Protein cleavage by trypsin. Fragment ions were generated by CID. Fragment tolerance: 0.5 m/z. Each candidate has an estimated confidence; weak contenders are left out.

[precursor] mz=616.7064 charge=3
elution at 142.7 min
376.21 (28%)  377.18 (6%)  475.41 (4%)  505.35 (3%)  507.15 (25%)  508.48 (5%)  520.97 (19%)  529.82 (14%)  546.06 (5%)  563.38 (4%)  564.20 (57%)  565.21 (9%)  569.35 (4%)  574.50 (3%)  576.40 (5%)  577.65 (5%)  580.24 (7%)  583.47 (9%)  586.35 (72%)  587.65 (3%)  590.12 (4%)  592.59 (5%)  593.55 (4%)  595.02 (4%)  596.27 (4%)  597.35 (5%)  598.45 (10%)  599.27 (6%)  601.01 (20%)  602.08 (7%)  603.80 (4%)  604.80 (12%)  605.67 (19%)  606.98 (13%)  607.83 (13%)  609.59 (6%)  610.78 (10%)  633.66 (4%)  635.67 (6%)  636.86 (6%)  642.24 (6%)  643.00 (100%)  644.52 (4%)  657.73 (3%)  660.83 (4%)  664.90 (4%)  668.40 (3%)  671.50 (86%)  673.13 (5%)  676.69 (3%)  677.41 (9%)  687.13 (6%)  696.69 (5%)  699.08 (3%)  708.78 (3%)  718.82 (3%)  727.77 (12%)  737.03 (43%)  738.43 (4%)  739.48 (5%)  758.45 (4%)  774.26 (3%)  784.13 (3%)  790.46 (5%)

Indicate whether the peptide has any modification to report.
Yes, this peptide carries a TMT 6/10/11-plex tag on the N-terminus and a TMT 6/10/11-plex tag on K13.

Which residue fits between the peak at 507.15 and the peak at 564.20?
The gap amounts to 57.05; the matching residue is glycine (G) at residue mass 57.02.

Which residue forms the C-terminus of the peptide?
Lysine (K)

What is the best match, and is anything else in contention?
[TMT6plex]-QITTAQSVILGMK[TMT6plex] (prob. 0.99)

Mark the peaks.
y1 376.21, y1 M+1 377.18, y2 507.15, b8-18^2 520.97, b8^2 529.82, y3 564.20, y3 M+1 565.21, b9^2 586.35, p-18^3 610.78, b10^2 643.00, b11^2 671.50, y4 677.41, b12^2 737.03, y5 790.46

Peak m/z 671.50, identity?
m/z: 671.50 | Ion: b11^2 | Description: the first 11 residues (QITTAQSVILG), charge 2+